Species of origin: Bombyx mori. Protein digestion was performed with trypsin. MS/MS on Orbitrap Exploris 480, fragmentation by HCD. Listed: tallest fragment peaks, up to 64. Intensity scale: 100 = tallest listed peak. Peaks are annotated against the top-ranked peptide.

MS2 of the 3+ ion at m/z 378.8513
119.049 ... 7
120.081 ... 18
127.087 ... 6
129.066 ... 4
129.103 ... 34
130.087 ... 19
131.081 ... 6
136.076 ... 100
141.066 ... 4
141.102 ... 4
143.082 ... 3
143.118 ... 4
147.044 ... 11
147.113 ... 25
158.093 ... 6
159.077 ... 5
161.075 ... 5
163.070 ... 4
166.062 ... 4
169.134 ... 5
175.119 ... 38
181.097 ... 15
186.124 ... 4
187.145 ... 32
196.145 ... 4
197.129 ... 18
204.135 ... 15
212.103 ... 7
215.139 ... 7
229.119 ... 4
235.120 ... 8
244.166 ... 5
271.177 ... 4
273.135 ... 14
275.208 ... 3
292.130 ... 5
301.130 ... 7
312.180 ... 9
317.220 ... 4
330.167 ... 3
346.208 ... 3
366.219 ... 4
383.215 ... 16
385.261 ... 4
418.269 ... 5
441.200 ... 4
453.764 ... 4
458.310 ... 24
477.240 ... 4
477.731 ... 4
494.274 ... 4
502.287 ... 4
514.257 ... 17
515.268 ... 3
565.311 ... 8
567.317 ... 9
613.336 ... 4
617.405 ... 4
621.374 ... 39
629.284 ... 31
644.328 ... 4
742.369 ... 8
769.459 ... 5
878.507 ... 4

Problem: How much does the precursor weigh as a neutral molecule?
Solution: The value is 1133.532 Da, the product of (m/z − 1.00728) and 3.

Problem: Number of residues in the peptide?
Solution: It contains 9 residues.

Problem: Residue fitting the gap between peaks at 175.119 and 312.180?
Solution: The distance between the peaks is 137.061, which fits the residue mass of histidine (H), 137.059.

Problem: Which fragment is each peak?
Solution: 175.119 y1+, 312.180 y2+, 383.215 y3+, 514.257 y4+, 629.284 y5+, 742.369 y6+, 292.130 b2+, 158.093 y1-NH3+, 477.240 y8-H2O++, 477.731 y8-NH3++, 330.167 internal TLD, 136.076 imm Y

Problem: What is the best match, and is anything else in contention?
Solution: YQTLDMAHR
Conf.: 99%

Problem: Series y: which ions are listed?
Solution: y1, y2, y3, y4, y5 and y6.